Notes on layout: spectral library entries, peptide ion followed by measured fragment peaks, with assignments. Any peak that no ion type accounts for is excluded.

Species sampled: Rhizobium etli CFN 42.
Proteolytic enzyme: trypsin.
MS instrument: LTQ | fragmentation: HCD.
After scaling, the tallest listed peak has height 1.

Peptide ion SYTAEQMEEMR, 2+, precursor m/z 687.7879
136.076|0.19 "Imm-Y"
145.098|0.10 "int. TA-CO"
173.093|0.11 "int. TA"
175.120|0.32 "y1"
223.108|1.00 "a2"
251.103|0.34 "b2"
306.161|0.17 "y2"
334.141|0.22 "b3-H2O"
352.151|0.15 "b3"
405.178|0.14 "b4-H2O"
435.204|0.13 "y3"
564.246|0.20 "y4"
695.287|0.35 "y5"
806.319|0.09 "y6-NH3"
823.342|0.43 "y6"
952.388|0.61 "y7"
1023.426|0.62 "y8"
1124.474|0.70 "y9"
Conf.: 0.99

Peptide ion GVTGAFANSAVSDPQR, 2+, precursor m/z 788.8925
120.081|0.07 "Imm-F"
129.103|0.12 "a2"
157.098|0.06 "b2"
159.077|0.07 "int. TG"
175.119|0.16 "y1"
230.114|0.11 "int. TGA"
258.145|0.07 "b3"
276.134|0.04 "int. GAF"
297.156|0.09 "b4-H2O"
358.209|0.15 "a5"
368.193|0.05 "b5-H2O"
383.204|0.07 "y3-NH3"
386.204|0.12 "b5"
400.231|1.00 "y3"
505.279|0.05 "a6"
515.260|0.10 "y4"
533.272|0.07 "b6"
602.291|0.29 "y5"
701.360|0.22 "y6"
772.397|0.23 "y7"
859.429|0.30 "y8"
956.449|0.07 "y9-NH3"
973.471|0.52 "y9"
1027.481|0.06 "y10-NH3"
1044.508|0.65 "y10"
1191.577|0.58 "y11"
1262.616|0.09 "y12"
1319.635|0.14 "y13"
1420.686|0.05 "y14"
Conf.: 0.99

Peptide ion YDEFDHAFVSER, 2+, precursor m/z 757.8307
110.072|0.34 "Imm-H"
136.076|0.54 "Imm-Y"
175.119|0.74 "y1"
219.114|0.20 "int. AF"
251.103|0.22 "a2"
279.098|0.58 "b2"
391.194|0.43 "y3"
408.141|0.45 "b3"
423.218|0.45 "y7^2+"
480.731|0.21 "y8^2+"
490.264|0.29 "y4"
609.782|0.42 "y10-H2O^2+"
618.788|0.41 "y10^2+"
637.333|0.90 "y5"
676.302|0.34 "y11^2+"
708.369|1.00 "y6"
807.291|0.22 "b6"
845.428|0.96 "y7"
878.336|0.23 "b7"
960.452|0.71 "y8"
1107.532|0.53 "y9"
Conf.: 0.99